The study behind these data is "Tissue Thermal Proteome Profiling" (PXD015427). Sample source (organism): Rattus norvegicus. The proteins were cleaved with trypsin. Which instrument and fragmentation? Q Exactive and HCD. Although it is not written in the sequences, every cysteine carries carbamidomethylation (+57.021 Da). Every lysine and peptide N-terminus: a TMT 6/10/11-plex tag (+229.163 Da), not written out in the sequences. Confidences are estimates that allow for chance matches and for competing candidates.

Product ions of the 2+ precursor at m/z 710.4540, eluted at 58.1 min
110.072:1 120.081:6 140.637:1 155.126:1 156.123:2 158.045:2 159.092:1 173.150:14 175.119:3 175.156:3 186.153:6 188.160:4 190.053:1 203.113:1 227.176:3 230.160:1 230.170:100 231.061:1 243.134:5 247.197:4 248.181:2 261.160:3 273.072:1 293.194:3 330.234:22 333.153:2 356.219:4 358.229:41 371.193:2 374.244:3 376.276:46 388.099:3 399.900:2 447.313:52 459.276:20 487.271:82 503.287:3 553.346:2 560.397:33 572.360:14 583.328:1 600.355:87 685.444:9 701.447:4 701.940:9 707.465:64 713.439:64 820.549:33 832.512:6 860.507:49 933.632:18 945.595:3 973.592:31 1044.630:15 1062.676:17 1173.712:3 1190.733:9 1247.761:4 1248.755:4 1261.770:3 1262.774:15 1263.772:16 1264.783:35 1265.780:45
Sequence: QELIFLAK, probability 0.99
Mods: only the fixed ones
Chemical formula: C62[13C]8H116N12[15N]2O16
Precursor error: +2.2 ppm
Bond coverage: 7 of 7
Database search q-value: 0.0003
Measured neutral mass: 1418.893 Da
Order not fixed by the main ion series: none
Ions assigned:
| m/z | ion |
|---|---|
| 120.081 | imm. F |
| 227.176 | int. LI |
| 230.170 | whole tag |
| 243.134 | int. EL |
| 261.160 | int. IF |
| 330.234 | a1 |
| 356.219 | int. ELI |
| 358.229 | b1 |
| 374.244 | int. LIF |
| 376.276 | y1 |
| 447.313 | y2 |
| 459.276 | a2 |
| 487.271 | b2 |
| 503.287 | int. ELIF |
| 560.397 | y3 |
| 572.360 | a3 |
| 583.328 | b3-NH3 |
| 600.355 | b3 |
| 685.444 | a4 |
| 701.447 | p-H2O²⁺ |
| 701.940 | p-NH3²⁺ |
| 707.465 | y4 |
| 713.439 | b4 |
| 820.549 | y5 |
| 832.512 | a5 |
| 860.507 | b5 |
| 933.632 | y6 |
| 945.595 | a6 |
| 973.592 | b6 |
| 1044.630 | b7 |
| 1062.676 | y7 |